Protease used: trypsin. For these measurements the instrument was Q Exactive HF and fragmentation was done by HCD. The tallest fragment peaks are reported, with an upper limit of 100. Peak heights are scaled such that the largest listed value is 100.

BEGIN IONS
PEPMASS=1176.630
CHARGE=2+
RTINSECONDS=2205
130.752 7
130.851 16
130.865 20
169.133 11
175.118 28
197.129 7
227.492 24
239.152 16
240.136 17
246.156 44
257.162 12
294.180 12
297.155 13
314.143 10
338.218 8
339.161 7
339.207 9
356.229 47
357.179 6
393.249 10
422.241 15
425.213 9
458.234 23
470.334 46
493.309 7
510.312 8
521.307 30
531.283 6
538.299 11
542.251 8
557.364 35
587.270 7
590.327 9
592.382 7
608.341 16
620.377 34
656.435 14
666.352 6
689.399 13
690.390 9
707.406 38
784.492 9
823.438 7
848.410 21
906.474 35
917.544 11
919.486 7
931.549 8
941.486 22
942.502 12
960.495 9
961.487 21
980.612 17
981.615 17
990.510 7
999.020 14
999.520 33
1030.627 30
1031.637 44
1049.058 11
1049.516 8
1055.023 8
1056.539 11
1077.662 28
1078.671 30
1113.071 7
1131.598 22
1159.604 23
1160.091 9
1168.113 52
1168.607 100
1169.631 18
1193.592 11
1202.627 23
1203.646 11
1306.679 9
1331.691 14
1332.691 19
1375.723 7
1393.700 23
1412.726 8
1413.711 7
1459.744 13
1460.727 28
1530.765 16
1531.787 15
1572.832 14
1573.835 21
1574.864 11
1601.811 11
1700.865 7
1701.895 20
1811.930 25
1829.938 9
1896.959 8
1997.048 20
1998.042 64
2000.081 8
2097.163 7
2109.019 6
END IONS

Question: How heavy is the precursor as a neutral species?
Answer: By the relation M = (m/z − 1.00728) × 2, M is 2351.245 Da.

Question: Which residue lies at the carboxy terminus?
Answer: Arginine (R).

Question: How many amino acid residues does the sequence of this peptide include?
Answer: Length: 21 residues.

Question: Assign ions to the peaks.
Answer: 175.118 [y1]; 531.283 [y4]; 848.410 [y7]; 961.487 [y8]; 1131.598 [y10]; 1202.627 [y11]; 1331.691 [y12]; 666.352 [y12(2+)]; 1459.744 [y13]; 1572.832 [y14]; 1700.865 [y15]; 1997.048 [y18]; 999.020 [y18(2+)]; 257.162 [b2]; 356.229 [b3]; 1811.930 [y16-17]; 906.474 [y16-17(2+)]; 941.486 [y17-18(2+)]; 990.510 [y18-17(2+)]; 239.152 [b2-18]; 240.136 [b2-17]; 338.218 [b3-18]; 339.207 [b3-17]; 1203.646 [b11-18]; 1574.864 [b15-17]; 1168.113 [precursor-17(2+)]; 297.155 [int. PAQ]; 357.179 [int. EVQ]; 425.213 [int. PAQQ]; 538.299 [int. PAQQL]; 999.520 [y18(2+) isotope]; 1168.607 [precursor-17(2+) isotope]; 1332.691 [y12 isotope]; 1573.835 [y14 isotope]

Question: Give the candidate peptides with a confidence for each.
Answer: QKVPAQQLQEAGILSTEEVQR
Match probability: 99%
Could also be: n/a

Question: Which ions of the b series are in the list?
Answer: b2 and b3.

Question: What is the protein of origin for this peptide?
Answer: Plectin (PLEC, A0A3Q1MRS3), residues 2816 to 2836.

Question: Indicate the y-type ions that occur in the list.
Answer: y1, y4, y7, y8, y10, y11, y12, y13, y14, y15 and y18.